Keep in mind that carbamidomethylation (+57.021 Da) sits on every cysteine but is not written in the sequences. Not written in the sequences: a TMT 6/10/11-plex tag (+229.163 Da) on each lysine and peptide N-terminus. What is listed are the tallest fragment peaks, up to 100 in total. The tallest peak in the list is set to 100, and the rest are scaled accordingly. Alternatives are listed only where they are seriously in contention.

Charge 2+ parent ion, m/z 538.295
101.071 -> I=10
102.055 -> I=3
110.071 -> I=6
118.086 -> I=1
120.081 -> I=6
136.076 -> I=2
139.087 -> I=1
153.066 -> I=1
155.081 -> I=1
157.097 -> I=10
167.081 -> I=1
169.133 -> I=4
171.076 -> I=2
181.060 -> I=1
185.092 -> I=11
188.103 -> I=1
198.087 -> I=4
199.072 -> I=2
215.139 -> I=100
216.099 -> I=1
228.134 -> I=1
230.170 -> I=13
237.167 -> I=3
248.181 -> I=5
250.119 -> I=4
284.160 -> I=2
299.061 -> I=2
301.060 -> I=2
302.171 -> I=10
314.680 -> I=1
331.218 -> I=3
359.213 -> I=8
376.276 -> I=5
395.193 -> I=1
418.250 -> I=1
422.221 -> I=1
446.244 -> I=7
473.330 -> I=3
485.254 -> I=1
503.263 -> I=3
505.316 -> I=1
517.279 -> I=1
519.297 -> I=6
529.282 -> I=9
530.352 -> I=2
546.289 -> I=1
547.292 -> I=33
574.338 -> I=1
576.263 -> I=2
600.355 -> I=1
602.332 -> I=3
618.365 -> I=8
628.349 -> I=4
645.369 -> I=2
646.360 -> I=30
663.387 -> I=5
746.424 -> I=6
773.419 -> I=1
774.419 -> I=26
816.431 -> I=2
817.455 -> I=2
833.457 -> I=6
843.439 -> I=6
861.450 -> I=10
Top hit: ESTVQSPV
How sure: firm
Lower-ranked matches: nothing close
Chemical formula: C43[13C]4H79N10[15N]O17; Calculated monoisotopic mass: 1074.5760 Da; Matched intensity: 79%; Backbone bonds with an ion: 7 of 7; Species: Canis lupus; Order not fixed by the main ion series: none
Ions assigned:
101.071,Imm-Q
102.055,Imm-E
118.086,y1
157.097,internal SP-CO
167.081,internal SP-H2O
185.092,internal SP
188.103,internal QS-CO
198.087,internal QS-H2O
215.139,y2
216.099,internal QS
228.134,internal VQ
230.170,tag ion
284.160,y3-H2O
302.171,y3
331.218,a1
359.213,b1
418.250,a2
446.244,b2
519.297,a3
547.292,b3
618.365,a4
628.349,b4-H2O
646.360,b4
746.424,a5
774.419,b5
833.457,a6
843.439,b6-H2O
861.450,b6

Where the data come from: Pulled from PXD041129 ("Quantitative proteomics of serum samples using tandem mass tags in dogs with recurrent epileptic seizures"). Sampled organism(s): Canis lupus. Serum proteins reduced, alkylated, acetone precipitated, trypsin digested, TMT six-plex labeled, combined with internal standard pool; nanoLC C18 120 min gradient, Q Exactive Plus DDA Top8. The protease used was trypsin.